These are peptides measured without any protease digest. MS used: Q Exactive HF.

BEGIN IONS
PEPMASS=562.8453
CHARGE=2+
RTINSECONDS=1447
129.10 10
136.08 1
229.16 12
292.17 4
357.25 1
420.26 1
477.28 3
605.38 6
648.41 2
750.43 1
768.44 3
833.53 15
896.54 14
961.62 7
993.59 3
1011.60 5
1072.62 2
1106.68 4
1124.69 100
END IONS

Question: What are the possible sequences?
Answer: YKGKKYKPL (99%)

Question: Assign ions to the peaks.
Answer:
- Imm-Y, 136.08
- y2+, 229.16
- b2+, 292.17
- y3+, 357.25
- KKY internal, 420.26
- b4+, 477.28
- b5+, 605.38
- y5+, 648.41
- b6-H2O+, 750.43
- b6+, 768.44
- y7+, 833.53
- b7+, 896.54
- y8+, 961.62
- b8+, 993.59
- p+, 1124.69